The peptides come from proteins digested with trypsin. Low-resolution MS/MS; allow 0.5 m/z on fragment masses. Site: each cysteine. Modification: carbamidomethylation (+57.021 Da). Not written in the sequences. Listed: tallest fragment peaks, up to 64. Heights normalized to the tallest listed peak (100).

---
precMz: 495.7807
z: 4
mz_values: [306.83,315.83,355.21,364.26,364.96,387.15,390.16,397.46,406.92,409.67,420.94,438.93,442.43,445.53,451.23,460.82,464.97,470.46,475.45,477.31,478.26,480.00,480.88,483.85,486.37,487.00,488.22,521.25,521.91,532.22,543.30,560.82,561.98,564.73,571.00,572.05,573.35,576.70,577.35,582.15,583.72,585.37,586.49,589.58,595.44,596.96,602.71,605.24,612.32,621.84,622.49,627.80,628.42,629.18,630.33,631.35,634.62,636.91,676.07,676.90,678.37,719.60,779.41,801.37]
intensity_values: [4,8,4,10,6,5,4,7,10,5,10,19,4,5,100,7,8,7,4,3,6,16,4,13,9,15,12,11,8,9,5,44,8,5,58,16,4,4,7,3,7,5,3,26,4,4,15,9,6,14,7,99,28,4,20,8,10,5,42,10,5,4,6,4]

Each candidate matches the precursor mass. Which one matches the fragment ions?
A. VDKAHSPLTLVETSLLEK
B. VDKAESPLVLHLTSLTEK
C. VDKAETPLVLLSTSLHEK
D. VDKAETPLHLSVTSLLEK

VDKAESPLVLHLTSLTEK (B).

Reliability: confident
Peak identities: [(364.26, "b7^2+"), (420.94, "b8^2+"), (451.23, "y12^3+"), (464.97, "y8^2+"), (521.25, "y9^2+"), (543.30, "b5"), (571.00, "y10^2+"), (577.35, "y5"), (589.58, "y16^3+"), (627.80, "y11^2+ or y17^3+"), (630.33, "b6"), (631.35, "b6 isotope"), (676.07, "y12^2+"), (678.37, "y6")]